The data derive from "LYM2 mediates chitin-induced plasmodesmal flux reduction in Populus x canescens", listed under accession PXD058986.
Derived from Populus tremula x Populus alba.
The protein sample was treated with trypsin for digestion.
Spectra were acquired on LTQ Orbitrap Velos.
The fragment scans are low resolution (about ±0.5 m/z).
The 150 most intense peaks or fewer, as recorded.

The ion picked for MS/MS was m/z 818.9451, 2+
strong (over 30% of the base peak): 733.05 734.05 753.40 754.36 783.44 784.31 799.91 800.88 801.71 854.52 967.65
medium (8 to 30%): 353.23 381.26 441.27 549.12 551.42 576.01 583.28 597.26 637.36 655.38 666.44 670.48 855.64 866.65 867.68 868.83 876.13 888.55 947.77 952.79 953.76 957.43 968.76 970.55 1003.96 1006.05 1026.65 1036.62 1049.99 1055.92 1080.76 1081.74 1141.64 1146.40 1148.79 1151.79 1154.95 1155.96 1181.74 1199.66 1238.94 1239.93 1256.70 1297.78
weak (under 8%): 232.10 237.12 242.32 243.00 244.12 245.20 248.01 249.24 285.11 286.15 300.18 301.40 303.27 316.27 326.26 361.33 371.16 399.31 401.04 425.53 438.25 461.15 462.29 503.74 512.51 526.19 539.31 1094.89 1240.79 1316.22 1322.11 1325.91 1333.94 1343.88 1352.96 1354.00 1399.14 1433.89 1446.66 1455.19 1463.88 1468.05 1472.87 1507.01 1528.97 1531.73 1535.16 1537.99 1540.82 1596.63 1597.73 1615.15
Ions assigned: y4 = 438.25 | y5 = 551.42 | y6 = 666.44 | y7 = 753.40 | y8 = 854.52 | y9 = 967.65 | y10 = 1080.76 | y11 = 1151.79 | b4 = 399.31 | b7 = 670.48 | b8 = 783.44 | b12 = 1199.66 | b13 = 1256.70 | b14 = 1343.88 | y13-H2O = 1333.94 | y14-NH3 = 1463.88 | b6-H2O = 539.31 | b9-H2O = 866.65 | b10-H2O = 953.76 | b12-H2O = 1181.74 | b14-H2O = 1325.91 | b15-H2O = 1472.87 | y3 or b4-H2O = 381.26 | y12 or b13-H2O = 1238.94 | b8 isotope = 784.31 | y8 isotope = 855.64 | y9 isotope = 968.76 | y10 isotope = 1081.74
Top candidate: VGELSALLTSDLGSFK
Confidence: 99%
Modified residues: none | Theoretical neutral mass: 1635.8720 Da | Precursor error: +2.3 ppm | Matched intensity: 40% | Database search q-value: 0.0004 | Neutral mass: 1635.876 Da | Stretches of unproven order: V1-L4, F15-K16